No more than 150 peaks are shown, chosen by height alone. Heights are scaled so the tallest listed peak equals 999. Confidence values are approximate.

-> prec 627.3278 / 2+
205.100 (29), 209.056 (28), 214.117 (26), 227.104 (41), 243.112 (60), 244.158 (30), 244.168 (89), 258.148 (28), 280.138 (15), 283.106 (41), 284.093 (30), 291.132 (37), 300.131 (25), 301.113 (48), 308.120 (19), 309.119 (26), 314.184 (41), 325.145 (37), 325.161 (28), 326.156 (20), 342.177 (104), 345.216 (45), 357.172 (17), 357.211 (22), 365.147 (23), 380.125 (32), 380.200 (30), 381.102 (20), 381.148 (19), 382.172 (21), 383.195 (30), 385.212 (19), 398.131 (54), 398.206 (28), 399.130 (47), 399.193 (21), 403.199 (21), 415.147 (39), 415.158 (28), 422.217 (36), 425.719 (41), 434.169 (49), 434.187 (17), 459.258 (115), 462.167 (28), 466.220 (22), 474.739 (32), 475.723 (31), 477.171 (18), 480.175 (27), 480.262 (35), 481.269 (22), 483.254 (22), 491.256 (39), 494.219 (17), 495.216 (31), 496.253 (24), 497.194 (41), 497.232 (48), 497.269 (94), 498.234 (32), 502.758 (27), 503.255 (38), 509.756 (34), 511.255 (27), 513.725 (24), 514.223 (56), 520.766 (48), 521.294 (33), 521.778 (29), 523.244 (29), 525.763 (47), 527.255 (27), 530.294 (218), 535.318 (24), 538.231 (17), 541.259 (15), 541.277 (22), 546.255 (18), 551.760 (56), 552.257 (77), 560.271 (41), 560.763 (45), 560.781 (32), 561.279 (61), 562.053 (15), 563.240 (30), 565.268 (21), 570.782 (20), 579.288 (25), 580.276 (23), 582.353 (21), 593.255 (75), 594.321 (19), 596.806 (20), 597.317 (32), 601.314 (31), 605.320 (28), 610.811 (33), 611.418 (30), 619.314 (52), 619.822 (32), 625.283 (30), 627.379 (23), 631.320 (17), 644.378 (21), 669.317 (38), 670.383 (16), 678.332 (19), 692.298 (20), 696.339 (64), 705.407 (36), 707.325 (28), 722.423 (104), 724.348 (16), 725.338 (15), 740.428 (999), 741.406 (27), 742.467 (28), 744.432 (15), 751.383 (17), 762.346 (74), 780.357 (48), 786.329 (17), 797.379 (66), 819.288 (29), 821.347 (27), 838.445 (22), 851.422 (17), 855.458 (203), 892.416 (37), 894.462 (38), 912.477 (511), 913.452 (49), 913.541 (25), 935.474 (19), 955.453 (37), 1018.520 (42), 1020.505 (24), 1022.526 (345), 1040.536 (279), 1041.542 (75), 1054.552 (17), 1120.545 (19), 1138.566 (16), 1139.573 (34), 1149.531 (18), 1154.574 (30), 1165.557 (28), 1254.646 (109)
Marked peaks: y2 244.168, y3 345.216, y4 459.258, y5 530.294, y7 740.428, y8 855.458, y9 912.477, y10 1040.536, y10 2+ 520.766, y11 1154.574, b2 214.117, b3 342.177, b4 399.193, b5 514.223, b7 724.348, y7-H2O 722.423, y8-NH3 838.445, y9-H2O 894.462, y10-H2O 1022.526, b3-NH3 325.145, b4-NH3 382.172, b5-NH3 497.194, b6-H2O 593.255, b7-NH3 707.325, b9-NH3 892.416, a3 314.184, internal NQG 300.131, internal QGD 301.113, internal GDPL 383.195, internal NQGD 415.158, internal PLANT 497.269, internal PLANTP 594.321, y10 isotope 1041.542
Peptide call: VNQGDPLANTPK - very strong
Mods: none
Chemical formula: C53H88N16O19
Explained intensity: 52%
Bond coverage: 9 of 11
Observed mass: 1252.641 Da
Cleavage: one end was not made by the enzyme
Residues the ladder does not order: P6-L7, P11-K12

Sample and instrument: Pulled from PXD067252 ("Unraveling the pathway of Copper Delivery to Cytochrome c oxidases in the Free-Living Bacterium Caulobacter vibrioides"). The sample under study is from Caulobacter vibrioides NA1000. Sample conditions: strain: NA1000; material: whole cells. The peptides result from digestion with trypsin. The experiment used timsTOF Pro as its mass spectrometer.